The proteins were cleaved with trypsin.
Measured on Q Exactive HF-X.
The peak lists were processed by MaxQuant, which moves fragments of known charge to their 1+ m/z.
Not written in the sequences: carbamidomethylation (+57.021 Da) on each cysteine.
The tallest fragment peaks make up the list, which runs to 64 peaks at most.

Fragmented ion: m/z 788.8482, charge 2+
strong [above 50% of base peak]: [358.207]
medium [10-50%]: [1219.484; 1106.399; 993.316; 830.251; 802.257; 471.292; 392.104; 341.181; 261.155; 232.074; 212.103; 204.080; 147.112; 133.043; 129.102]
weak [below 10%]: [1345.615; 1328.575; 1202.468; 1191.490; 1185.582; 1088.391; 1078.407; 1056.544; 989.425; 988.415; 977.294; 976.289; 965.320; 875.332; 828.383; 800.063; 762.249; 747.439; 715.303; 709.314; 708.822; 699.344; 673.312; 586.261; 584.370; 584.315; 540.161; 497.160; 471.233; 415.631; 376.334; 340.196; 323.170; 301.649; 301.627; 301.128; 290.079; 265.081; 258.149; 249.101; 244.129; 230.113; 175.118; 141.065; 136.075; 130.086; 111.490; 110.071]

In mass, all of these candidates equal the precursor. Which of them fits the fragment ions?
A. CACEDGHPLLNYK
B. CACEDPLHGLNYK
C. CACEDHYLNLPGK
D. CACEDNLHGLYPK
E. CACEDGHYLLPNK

CACEDGHYLLPNK, labeled E.

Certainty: almost certain
Ion assignments:
110.07 → immonium H
129.10 → y1-18
130.09 → y1-17
133.04 → a1
136.08 → immonium Y
147.11 → y1
204.08 → a2
212.10 → internal PN
232.07 → b2
244.13 → y2-17
261.16 → y2
290.08 → internal CE
301.13 → internal HY
340.20 → y3-18
341.18 → y3-17
358.21 → y3
392.10 → b3
415.63 → b7^2
471.23 → internal GHYL
471.29 → y4
497.16 → b8^2
584.37 → y5
673.31 → y11^2
747.44 → y6
802.26 → a7
830.25 → b7
965.32 → a8
993.32 → b8
1056.54 → y9
1078.41 → a9
1088.39 → b9-18
1106.40 → b9
1185.58 → y10
1191.49 → a10
1219.48 → b10
1345.62 → y11